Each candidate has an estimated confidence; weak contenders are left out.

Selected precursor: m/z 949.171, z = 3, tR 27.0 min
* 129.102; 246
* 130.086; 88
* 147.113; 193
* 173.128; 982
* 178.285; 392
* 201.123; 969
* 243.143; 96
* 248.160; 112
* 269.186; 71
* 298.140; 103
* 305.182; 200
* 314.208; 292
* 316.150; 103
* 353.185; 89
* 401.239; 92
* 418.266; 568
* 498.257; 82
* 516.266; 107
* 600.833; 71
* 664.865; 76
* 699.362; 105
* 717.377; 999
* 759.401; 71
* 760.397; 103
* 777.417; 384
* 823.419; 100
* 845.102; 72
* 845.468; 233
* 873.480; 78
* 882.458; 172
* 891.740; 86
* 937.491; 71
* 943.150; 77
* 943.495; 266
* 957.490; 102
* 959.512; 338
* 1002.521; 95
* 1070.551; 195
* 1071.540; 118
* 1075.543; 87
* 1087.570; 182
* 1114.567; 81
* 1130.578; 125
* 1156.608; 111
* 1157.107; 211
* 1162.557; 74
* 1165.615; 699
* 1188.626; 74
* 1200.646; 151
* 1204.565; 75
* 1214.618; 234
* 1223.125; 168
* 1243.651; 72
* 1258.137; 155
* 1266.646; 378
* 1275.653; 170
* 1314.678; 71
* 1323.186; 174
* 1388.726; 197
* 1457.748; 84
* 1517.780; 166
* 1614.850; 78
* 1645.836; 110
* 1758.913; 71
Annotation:
129.102	y1-H2O
130.086	y1-NH3
147.113	y1
173.128	a2
201.123	b2
243.143	internal NK
248.160	y2
298.140	internal LSD-H2O
305.182	y3
314.208	b3
316.150	internal LSD
401.239	b4
418.266	y4
498.257	b5-H2O
516.266	b5
600.833	y11^2
664.865	y12^2
699.362	y7-H2O
717.377	y7
759.401	b13^2
760.397	internal PTYREL
777.417	y14-NH3^2
823.419	b14^2
845.468	y8
882.458	y23^3
943.150	p-H2O^3
943.495	p-NH3^3
959.512	y9
1070.551	y10-NH3
1087.570	y10
1156.608	y20-H2O^2
1157.107	b20^2
1162.557	b10
1165.615	y20^2
1200.646	y11
1214.618	b21^2
1223.125	y21^2
1258.137	y22-NH3^2
1266.646	y22^2
1275.653	b11
1314.678	y23-NH3^2
1323.186	y23^2
1388.726	b12
1457.748	y13
1517.780	b13
1645.836	b14
1758.913	b15
ID: SLLSDPTYRELIEQLQNKPSDLGTK
Assignment confidence: 0.99
Share of listed intensity explained: 86%; Bonds covered: 18 of 24; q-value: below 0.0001; Residues whose order the peaks leave open: S1-L2, P6-E10, P19-S20

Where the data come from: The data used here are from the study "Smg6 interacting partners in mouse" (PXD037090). Organism(s): Mus musculus. Cleavage enzyme: trypsin. The mass spectrometer used was LTQ Orbitrap Elite, with HCD as the fragmentation method.